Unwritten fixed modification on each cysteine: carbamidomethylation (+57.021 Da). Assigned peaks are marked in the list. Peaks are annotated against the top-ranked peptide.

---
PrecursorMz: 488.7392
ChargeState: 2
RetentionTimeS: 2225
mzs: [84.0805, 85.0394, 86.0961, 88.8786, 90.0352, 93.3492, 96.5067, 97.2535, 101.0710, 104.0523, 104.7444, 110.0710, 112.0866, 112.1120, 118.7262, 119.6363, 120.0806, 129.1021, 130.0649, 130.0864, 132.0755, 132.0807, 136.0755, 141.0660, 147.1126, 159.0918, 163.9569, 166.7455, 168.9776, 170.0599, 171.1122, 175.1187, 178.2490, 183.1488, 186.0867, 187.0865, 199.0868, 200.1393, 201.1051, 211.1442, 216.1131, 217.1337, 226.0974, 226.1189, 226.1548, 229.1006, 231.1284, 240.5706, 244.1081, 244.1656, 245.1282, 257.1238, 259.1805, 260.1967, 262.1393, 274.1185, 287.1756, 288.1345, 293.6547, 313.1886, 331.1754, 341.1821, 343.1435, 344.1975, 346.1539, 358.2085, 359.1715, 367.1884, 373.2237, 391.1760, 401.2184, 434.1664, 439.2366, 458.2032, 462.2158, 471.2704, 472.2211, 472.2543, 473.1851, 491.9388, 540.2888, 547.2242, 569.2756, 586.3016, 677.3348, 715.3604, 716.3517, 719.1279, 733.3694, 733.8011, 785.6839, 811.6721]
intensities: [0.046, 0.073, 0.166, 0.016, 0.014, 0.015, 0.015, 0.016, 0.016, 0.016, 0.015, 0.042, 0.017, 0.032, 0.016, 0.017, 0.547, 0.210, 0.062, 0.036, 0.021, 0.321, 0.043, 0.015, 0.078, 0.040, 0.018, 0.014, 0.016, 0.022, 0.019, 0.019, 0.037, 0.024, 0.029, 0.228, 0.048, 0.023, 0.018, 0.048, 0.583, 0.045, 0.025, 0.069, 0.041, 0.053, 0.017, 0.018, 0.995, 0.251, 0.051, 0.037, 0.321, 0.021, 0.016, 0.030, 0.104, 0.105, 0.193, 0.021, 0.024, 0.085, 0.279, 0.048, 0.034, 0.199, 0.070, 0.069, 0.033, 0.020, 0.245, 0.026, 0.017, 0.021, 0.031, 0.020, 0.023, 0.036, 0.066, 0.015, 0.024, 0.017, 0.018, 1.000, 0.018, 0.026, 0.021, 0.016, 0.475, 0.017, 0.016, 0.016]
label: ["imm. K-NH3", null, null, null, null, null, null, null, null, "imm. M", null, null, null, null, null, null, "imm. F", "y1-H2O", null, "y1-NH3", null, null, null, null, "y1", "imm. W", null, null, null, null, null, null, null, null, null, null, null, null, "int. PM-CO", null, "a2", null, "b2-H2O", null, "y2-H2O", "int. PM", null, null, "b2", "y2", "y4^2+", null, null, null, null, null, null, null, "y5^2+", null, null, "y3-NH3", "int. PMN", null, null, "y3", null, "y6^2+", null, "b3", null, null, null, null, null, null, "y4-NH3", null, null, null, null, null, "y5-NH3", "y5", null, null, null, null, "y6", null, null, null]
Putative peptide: GWFPMNPK (confidence 0.99)
Modifications: none | Formula: C47H65N11O10S | Calculated monoisotopic mass: 975.4637 Da | Precursor error: +0.2 ppm | Explained intensity: 63% | Backbone bonds with an ion: 6 of 7 | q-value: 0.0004

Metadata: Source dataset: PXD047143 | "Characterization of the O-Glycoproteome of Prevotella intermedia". Species: Prevotella intermedia ATCC 25611 = DSM 20706. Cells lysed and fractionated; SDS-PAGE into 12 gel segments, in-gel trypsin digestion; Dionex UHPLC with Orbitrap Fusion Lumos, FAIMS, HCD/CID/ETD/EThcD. Experimental condition: strain: ATCC 25611. Digested with trypsin. The instrument in this experiment was Orbitrap Fusion Lumos.